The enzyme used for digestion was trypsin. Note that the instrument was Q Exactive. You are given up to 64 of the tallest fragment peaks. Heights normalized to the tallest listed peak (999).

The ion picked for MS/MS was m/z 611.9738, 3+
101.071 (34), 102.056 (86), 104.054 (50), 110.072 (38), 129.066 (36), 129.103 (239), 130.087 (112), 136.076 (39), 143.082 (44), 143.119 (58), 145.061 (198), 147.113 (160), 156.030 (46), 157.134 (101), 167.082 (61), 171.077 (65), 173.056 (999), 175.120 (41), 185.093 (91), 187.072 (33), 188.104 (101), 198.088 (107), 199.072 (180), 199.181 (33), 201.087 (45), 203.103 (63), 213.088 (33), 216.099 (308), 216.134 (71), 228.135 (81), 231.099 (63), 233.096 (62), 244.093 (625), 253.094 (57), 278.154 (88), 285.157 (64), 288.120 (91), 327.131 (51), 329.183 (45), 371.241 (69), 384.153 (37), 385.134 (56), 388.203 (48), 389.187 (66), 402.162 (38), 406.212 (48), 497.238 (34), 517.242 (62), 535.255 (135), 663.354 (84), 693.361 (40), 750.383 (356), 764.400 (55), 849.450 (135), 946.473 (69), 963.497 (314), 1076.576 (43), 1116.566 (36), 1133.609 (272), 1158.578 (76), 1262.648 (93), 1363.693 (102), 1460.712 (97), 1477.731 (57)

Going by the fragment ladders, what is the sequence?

A precursor at m/z 611.9738 with charge 3+ means a neutral mass of 1832.900 Da.

The y series is read from the C-terminus and starts from water plus a proton (19.018):
y1 147.113: +128.095 = K
y2 278.154: +131.041 = M
y3 406.212: +128.058 = Q
y4 535.255: +129.043 = E
y5 663.354: +128.099 = K
y6 750.383: +87.029 = S
y7 849.450: +99.067 = V
y8 963.497: +114.047 = N
y9 1076.576: +113.079 = L/I
y10 1133.609: +57.033 = G
y11 1262.648: +129.039 = E
y12 1363.693: +101.045 = T
y13 1477.731: +114.038 = N
Last y ion to whole peptide (MH+): 356.18 = residues not identified by this step

Reading the b ions from the N-terminus, with a proton (1.007) as the start:
b2 173.056: +172.049 = maybe D + G; order not shown
b3 244.093: +71.037 = A

Joining the ladders at b 244.093 and y 1477.731: 113.09 = L/I

These singly charged ions give only part of the sequence: {172.049}ALNTEGLNVSKEQMK. Any L could be I.

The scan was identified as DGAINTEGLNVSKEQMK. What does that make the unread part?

DG accounts for the 172.049 gap (calc. 172.048).
Whole peptide: calculated 1832.894 Da, measured 1832.900.

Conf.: firm
Peak labels:
mz,ion
101.07,imm Q
102.06,imm E
104.05,imm M
129.07,internal GA
129.10,y1-18
130.09,y1-17
145.06,a2
147.11,y1
173.06,b2
187.07,internal EG
203.10,internal TE-28
213.09,internal TE-18
216.10,a3
216.13,internal SK
228.14,internal IN
231.10,internal TE
244.09,b3
278.15,y2
285.16,internal GLN
288.12,internal TEG
329.18,internal INT
388.20,y3-18
389.19,y3-17
402.16,internal NTEG
406.21,y3
517.24,y4-18
535.26,y4
663.35,y5
750.38,y6
849.45,y7
946.47,y8-17
963.50,y8
1076.58,y9
1116.57,y10-17
1133.61,y10
1262.65,y11
1363.69,y12
1460.71,y13-17
1477.73,y13